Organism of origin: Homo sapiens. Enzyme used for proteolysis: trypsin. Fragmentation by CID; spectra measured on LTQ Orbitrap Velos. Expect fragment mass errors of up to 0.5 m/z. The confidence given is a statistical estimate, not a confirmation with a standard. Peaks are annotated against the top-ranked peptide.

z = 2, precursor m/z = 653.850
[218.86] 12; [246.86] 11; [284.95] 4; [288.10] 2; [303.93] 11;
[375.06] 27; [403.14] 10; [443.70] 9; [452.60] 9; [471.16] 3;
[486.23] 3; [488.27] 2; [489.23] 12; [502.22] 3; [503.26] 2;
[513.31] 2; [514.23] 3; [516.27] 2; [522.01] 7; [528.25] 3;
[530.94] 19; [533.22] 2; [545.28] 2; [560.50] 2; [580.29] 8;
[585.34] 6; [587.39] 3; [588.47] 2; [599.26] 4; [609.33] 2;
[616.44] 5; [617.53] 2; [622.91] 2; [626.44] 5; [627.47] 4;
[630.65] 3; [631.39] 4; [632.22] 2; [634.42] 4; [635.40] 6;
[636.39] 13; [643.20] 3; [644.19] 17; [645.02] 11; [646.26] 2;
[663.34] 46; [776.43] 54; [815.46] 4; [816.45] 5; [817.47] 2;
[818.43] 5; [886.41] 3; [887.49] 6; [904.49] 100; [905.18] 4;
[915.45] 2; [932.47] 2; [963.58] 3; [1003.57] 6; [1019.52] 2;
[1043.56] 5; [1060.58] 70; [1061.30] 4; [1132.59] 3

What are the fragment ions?
a2 218.86
b2 246.86
y2 288.10
b3 303.93
y3 375.06
b4 403.14
y7-H2O^2 443.70
y7^2 452.60
y4-H2O 471.16
y4 489.23
y8^2 502.22
b5-H2O 513.31
b5-NH3 514.23
y9^2 530.94
y10^2 580.29
b6-H2O 626.44
b6 644.19
y5 663.34
y6 776.43
b7 818.43
y7-H2O 886.41
y7-NH3 887.49
y7 904.49
b8-NH3 915.45
b8 932.47
y8 1003.57
b9 1019.52
y9-NH3 1043.56
y9 1060.58
b10 1132.59

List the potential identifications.
#1 FVGVQLC(pam)NSLR [99%]

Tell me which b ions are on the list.
b2, b3, b4, b6, b7, b8, b9 and b10.

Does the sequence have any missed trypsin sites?
Zero.

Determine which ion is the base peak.
m/z: 904.49 | Ion: y7 | Description: the last 7 residues (QLCNSLR), charge 1+